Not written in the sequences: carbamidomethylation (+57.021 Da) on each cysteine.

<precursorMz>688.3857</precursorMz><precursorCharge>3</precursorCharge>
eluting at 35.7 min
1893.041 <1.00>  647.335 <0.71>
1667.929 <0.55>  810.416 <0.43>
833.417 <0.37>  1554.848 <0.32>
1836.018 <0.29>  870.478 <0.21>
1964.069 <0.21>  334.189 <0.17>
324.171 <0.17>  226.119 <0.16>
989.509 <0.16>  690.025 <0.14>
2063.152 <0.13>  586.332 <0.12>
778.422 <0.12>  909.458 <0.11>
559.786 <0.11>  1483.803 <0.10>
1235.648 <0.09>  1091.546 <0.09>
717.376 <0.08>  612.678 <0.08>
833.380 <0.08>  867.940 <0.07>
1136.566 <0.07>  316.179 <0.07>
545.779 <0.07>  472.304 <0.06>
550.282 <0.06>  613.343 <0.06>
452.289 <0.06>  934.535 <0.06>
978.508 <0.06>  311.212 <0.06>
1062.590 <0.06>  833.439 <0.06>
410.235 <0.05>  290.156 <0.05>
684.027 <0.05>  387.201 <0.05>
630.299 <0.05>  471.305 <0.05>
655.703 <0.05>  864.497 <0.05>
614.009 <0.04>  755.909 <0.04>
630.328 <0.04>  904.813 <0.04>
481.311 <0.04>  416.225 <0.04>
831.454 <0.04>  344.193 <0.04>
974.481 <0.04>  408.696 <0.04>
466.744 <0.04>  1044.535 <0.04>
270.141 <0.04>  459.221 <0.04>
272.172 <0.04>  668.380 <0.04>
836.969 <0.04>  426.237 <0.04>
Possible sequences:
1. VAGPALATRPVAEIMDAKPR (0.99)
Molecular formula: C90H155N27O26S | Explained intensity: 39% | Cleavages seen: 10 of 19 | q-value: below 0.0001 | From protein: CBS pair-family sensor histidine kinase/receiver domain protein (CCNA_03265, A0A0H3CCV4) | Position in protein: 59-78 | Organism: Caulobacter vibrioides | Precursor neutral mass: 2062.135 Da | Order not fixed by the main ion series: P4-A5, T8-I14, A17-K18, P19-R20
Labelled peaks: 226.12 is int. AGP; 272.17 is y2; 471.31 is y4; 586.33 is y5; 612.68 is y17³⁺; 717.38 is y6; 1483.80 is y13; 1554.85 is y14; 1667.93 is y15; 1836.02 is y17; 1893.04 is y18; 1964.07 is y19; 2063.15 is prec

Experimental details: The sample analysed here came from Caulobacter vibrioides NA1000. The sample: strain: NA1000; material: whole cells. Digestion of the proteins employed trypsin. Mass spectrometer used: timsTOF Pro.